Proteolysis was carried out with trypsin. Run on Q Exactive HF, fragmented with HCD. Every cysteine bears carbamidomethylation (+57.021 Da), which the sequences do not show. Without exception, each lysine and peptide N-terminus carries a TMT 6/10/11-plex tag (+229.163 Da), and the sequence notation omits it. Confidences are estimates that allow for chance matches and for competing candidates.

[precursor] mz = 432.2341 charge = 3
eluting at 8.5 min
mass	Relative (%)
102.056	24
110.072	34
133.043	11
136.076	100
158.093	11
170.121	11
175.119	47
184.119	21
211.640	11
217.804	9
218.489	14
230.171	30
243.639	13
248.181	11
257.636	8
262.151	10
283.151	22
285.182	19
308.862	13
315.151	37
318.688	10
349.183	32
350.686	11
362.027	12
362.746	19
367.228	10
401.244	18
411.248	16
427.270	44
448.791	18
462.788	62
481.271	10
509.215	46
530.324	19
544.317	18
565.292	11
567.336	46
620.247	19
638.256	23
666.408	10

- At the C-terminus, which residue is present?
  R, arginine.

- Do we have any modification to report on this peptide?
  Yes, oxidation on M1.

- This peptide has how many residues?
  Residue count: 9.

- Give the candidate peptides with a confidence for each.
  1) M[Oxidation]HDVGVVHR [0.90]

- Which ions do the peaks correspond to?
  110.07: immonium H; 158.09: y1-NH3; 175.12: y1; 230.17: tag ion; 257.64: b2^2; 315.15: b3^2; 411.25: y3; 565.29: b3-CH4SO; 567.34: y5; 666.41: y6

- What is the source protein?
  Ribosomal protein S6 kinase (Rps6ka5, D3ZY17), residues 563 to 571.